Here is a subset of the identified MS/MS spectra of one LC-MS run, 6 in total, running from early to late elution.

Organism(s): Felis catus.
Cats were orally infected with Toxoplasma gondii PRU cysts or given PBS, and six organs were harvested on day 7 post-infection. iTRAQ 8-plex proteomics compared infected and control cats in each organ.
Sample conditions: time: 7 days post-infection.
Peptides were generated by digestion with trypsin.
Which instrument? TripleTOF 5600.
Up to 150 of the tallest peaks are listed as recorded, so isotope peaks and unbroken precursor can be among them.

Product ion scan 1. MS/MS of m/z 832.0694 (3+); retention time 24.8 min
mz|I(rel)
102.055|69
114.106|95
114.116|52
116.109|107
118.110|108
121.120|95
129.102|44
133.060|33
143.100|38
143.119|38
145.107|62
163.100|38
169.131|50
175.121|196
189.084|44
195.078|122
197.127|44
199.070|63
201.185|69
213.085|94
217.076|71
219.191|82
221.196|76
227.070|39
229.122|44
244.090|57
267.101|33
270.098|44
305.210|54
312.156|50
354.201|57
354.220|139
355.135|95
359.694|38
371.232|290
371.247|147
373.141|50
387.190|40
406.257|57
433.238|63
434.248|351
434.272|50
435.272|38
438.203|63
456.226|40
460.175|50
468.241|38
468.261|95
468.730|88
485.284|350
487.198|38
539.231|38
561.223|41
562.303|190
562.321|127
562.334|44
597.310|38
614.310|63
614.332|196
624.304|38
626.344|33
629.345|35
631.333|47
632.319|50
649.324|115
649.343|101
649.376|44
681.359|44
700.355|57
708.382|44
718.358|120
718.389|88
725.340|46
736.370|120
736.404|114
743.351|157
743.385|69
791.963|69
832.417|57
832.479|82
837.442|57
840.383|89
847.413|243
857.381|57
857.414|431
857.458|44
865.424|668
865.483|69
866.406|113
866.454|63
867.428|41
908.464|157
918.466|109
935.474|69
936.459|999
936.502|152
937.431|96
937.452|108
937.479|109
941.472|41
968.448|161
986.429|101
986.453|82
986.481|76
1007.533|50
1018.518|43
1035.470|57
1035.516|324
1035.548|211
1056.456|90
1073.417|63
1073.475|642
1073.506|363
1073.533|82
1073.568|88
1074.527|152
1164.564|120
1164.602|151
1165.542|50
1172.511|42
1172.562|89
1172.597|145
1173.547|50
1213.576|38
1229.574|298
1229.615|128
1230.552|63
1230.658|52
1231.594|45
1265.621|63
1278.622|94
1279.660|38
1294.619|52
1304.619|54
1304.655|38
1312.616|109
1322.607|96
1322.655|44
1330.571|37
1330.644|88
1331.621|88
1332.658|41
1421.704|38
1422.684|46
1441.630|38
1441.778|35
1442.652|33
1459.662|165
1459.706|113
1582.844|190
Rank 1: [iTRAQ8plex]-EQSSEAVETGVSENEENPVR
How sure: high
Not ruled out: none found
Matched intensity: 52%
Cleavages seen: 17 of 19
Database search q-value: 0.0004
Protein's organism: Felis catus
Ions assigned: 936.459 b6; 865.424 b5; 1073.475 y9; 857.414 y7; 434.248 b1; 485.284 y4; 1035.516 b7; 1229.574 y11; 847.413 b5-H2O; 175.121 y1; 614.332 y5; 1459.662 y13; 968.448 y8-H2O; 908.464 a6; 371.247 y3; 354.220 y3-NH3; 562.321 b2; 1164.564 b8; 718.358 b4-H2O; 736.370 b4; 918.466 b6-H2O; 1312.616 y12-H2O; 118.110 tag reporter; 116.109 tag reporter; 649.343 b3; 114.106 tag reporter; 121.120 tag reporter; 468.261 y4-NH3; 1056.456 y9-NH3; 1172.562 y10; 840.383 y7-NH3; 1330.644 y12; 986.453 y8; 102.055 imm. E; 1265.621 b9; 406.257 a1; 1304.619 b10-H2O; 114.116 tag reporter; 1007.533 a7; 632.319 b3-NH3; 631.333 b3-H2O; 197.127 PV internal; 708.382 a4; 1322.655 b10; 1018.518 b7-NH3; 387.190 SEAV internal; 597.310 y5-NH3; 1421.704 b11; 1441.630 y13-H2O; 1442.652 y13-NH3

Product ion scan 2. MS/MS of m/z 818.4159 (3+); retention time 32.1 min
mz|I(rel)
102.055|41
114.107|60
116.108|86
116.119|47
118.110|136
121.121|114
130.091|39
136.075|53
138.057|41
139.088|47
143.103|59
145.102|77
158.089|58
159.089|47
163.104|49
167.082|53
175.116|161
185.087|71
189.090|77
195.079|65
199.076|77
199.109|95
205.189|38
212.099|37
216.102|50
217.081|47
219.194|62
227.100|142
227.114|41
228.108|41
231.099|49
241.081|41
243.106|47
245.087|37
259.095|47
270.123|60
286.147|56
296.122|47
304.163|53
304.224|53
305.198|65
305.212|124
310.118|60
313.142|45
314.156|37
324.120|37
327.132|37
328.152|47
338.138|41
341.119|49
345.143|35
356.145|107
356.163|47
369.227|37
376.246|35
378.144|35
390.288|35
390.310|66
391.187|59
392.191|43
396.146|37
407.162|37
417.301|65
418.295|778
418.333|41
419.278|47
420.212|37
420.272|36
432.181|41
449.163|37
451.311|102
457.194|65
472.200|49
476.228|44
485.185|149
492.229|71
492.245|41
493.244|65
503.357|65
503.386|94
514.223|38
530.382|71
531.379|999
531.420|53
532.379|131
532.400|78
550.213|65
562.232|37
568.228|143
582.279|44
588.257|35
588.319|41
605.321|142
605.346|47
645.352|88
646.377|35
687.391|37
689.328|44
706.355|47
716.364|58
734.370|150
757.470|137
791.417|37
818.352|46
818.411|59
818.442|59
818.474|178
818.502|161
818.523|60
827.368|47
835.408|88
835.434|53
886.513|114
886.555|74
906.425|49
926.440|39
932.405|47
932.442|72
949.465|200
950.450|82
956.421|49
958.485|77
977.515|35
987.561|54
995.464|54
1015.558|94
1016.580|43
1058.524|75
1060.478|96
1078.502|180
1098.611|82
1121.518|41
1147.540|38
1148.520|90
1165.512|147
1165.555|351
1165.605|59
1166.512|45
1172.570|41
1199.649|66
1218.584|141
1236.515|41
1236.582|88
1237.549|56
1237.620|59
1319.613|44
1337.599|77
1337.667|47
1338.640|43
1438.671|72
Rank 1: [iTRAQ8plex]-LIPEEETTASENTEITSER
How sure: high
Not ruled out: none found
Matched intensity: 49%
Cleavages seen: 17 of 18
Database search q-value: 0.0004
Protein's organism: Felis catus
Ions assigned: 531.379 b2; 418.295 b1; 949.465 y8; 1078.502 y9; 175.116 y1; 734.370 y6; 485.185 PEEE internal; 1165.512 y10; 227.100 PE internal; 605.321 y5; 757.470 b4; 118.110 tag reporter; 532.379 b2 M+1; 305.212 whole tag; 121.121 tag reporter; 886.513 b5; 356.145 PEE internal; 1060.478 y9-H2O; 199.109 PE-CO internal; 503.386 a2; 1015.558 b6; 1148.520 y10-NH3; 835.408 y7; 1236.582 y11; 116.108 tag reporter; 1098.611 b7-H2O; 1337.599 y12; 932.442 y8-NH3; 1438.671 y13; 1199.649 b8-H2O; 114.107 tag reporter; 391.187 y3; 818.411 p+++; 716.364 y6-H2O; 286.147 y2-H2O; 987.561 a6; 304.163 y2; 231.099 ET internal; 217.081 SE internal; 116.119 tag reporter; 1166.512 y10 M+1; 1319.613 y12-H2O; 102.055 imm. E; 492.245 y4; 1147.540 y10-H2O

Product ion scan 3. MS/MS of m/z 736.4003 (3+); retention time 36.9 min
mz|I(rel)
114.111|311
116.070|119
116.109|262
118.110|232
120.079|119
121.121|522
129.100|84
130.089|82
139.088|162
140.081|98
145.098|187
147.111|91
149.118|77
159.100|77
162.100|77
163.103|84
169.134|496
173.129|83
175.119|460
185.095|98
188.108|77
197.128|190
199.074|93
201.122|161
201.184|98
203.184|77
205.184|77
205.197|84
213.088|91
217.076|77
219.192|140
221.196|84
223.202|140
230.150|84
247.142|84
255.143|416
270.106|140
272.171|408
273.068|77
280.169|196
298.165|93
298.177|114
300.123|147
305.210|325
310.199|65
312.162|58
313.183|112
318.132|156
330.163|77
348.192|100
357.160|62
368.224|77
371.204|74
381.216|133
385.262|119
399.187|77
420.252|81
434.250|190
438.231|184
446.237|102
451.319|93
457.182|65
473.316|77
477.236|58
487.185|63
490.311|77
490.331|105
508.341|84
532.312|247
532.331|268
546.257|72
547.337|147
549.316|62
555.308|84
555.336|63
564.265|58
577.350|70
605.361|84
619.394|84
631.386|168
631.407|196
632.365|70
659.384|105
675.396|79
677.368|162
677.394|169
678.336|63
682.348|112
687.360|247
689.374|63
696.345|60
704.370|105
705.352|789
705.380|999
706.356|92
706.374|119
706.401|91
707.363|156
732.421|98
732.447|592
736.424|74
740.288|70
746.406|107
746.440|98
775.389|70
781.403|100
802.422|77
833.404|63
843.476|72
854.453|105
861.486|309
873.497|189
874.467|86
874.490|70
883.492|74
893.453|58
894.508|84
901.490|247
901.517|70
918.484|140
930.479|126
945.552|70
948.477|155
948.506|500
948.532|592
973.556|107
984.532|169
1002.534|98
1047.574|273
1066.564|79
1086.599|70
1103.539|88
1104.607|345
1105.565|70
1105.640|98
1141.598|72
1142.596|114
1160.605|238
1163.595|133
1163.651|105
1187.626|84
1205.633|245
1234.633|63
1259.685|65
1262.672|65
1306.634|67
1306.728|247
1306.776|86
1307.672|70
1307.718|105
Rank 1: [iTRAQ8plex]-ELAQQVAPGDIVSTYGVR
How sure: fairly high
Not ruled out: none found
Matched intensity: 15%
Cleavages seen: 11 of 17
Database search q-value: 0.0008
Protein's organism: Felis catus
Ions assigned: 121.121 tag reporter; 175.119 y1; 305.210 whole tag; 114.111 tag reporter; 116.109 tag reporter; 118.110 tag reporter; 434.250 b1; 547.337 b2; 1163.595 y11; 682.348 y6; 973.556 b6; 781.403 y7; 746.440 b4; 298.165 y5++; 894.508 y8; 1066.564 y10; 1234.633 y12; 477.236 y4-NH3

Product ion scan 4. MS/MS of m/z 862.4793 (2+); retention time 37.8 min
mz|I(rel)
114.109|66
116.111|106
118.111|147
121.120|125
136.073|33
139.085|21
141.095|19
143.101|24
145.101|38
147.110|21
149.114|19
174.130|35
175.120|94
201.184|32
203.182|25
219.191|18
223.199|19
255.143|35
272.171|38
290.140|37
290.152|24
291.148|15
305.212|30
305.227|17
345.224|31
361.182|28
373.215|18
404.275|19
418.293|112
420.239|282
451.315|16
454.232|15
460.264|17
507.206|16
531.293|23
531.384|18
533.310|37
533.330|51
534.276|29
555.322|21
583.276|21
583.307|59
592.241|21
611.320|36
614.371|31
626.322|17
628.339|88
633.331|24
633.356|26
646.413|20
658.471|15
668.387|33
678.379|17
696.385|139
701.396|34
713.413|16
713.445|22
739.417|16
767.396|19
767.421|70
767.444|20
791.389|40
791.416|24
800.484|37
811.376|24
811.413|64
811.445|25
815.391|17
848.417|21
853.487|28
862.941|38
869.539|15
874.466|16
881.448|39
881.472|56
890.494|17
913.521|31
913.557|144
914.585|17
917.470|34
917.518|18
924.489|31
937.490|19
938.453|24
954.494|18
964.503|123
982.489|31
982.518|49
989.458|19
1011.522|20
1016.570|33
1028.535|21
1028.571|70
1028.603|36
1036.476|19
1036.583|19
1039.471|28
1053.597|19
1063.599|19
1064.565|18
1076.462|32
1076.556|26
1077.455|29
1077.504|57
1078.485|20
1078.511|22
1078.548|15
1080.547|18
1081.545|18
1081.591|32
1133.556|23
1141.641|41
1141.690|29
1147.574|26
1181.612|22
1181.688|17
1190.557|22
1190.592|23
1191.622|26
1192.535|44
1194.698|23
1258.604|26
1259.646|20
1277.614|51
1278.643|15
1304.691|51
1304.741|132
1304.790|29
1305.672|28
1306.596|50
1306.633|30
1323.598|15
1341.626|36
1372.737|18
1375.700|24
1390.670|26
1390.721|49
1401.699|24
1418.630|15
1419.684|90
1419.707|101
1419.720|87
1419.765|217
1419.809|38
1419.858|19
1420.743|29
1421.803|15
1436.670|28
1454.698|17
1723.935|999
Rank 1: [iTRAQ8plex]-DYIDISVAVATPR
How sure: high
Not ruled out: none found
Matched intensity: 27%
Cleavages seen: 11 of 12
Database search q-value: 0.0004
Protein's organism: Felis catus
Ions assigned: 420.239 b1; 118.111 tag reporter; 913.557 y9; 696.385 b3; 1304.741 y12; 121.120 tag reporter; 116.111 tag reporter; 175.120 y1; 1028.571 y10; 114.109 tag reporter; 811.413 b4; 583.307 b2; 1141.641 y11; 272.171 y2; 255.143 y2-NH3; 136.073 imm. Y; 668.387 a3; 614.371 y6; 924.489 b5; 305.212 whole tag; 853.487 p-H2O++; 1181.612 b8; 713.445 y7; 1011.522 b6; 373.215 y3; 678.379 b3-H2O

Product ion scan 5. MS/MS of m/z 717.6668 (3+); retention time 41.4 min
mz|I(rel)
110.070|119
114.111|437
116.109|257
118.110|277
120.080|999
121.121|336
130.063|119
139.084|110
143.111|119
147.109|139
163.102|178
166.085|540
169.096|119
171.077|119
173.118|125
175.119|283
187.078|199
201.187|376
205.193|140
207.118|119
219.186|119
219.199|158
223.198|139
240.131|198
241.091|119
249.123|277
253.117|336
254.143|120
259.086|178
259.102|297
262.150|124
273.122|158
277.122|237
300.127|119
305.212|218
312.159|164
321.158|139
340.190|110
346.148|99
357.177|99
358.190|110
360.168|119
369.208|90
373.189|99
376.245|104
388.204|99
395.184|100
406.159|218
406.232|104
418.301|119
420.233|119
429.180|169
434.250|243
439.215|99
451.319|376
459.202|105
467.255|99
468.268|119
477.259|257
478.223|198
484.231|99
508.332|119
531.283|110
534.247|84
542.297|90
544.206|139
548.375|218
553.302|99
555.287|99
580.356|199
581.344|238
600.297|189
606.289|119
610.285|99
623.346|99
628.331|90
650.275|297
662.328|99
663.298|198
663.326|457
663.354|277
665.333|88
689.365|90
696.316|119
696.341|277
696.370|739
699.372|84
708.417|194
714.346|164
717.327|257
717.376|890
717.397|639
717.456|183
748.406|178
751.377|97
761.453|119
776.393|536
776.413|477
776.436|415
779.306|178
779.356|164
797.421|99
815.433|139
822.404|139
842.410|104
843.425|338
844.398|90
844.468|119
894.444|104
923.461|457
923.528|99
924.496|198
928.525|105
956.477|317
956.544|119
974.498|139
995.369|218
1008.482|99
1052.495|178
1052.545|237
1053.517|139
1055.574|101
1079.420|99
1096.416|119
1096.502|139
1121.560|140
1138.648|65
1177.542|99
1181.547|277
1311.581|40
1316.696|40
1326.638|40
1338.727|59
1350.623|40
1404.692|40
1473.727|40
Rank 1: [iTRAQ8plex]-EFDFLVTSEEGDSESR
How sure: fairly high
Not ruled out: none found
Matched intensity: 16%
Cleavages seen: 10 of 15
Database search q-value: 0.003
Protein's organism: Felis catus
Ions assigned: 114.111 tag reporter; 843.425 b4; 121.121 tag reporter; 650.275 y6; 175.119 y1; 118.110 tag reporter; 696.341 b3; 116.109 tag reporter; 434.250 b1; 305.212 whole tag; 995.369 y9; 478.223 y4; 779.306 y7; 262.150 y2; 1096.416 y10; 1055.574 b6; 373.189 y3-H2O; 1079.420 y10-NH3

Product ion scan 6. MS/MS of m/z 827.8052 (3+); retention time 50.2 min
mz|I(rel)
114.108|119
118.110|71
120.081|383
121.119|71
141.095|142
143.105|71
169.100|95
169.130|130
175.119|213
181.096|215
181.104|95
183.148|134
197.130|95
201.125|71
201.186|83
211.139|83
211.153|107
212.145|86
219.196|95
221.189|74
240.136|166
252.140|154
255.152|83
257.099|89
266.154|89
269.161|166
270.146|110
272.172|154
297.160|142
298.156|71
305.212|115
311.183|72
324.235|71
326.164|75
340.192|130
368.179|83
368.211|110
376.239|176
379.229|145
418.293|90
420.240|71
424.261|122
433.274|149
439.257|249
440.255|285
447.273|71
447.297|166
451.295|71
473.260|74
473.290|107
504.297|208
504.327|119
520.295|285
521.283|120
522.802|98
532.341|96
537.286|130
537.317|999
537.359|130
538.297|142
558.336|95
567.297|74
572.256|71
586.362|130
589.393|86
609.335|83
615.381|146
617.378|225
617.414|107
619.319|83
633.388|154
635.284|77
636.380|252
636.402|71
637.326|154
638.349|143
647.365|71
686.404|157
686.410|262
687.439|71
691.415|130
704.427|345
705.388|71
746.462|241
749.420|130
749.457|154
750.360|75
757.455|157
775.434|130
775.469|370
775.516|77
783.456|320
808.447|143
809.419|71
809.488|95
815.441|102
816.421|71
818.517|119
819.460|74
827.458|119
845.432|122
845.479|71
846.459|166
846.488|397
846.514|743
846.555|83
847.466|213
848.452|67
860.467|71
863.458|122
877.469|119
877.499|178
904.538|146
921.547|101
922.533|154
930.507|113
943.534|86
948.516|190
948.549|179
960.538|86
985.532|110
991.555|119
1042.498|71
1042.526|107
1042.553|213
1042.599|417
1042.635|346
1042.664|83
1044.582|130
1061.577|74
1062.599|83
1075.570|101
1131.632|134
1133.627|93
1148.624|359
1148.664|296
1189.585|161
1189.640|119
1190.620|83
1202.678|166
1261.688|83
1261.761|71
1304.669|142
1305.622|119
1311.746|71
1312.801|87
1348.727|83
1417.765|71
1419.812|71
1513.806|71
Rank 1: [iTRAQ8plex]-QVTITGSAASISLAQYLINAR
How sure: high
Not ruled out: none found
Matched intensity: 18%
Cleavages seen: 15 of 20
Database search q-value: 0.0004
Protein's organism: Felis catus
Ions assigned: 1148.624 y10; 439.257 y7++; 746.462 b4; 175.119 y1; 948.516 y8; 877.499 y7; 1202.678 b10-H2O; 633.388 b3; 433.274 b1; 904.538 b6; 615.381 b3-H2O; 1131.632 y10-NH3; 586.362 y5; 749.420 y6; 1044.582 b8-H2O; 114.108 tag reporter; 991.555 b7; 305.212 whole tag; 473.290 y4; 522.802 y9-NH3++; 532.341 b2; 1133.627 b9; 1062.599 b8; 121.119 tag reporter; 809.419 y16-NH3++; 860.467 y7-NH3; 1419.812 y13; 118.110 tag reporter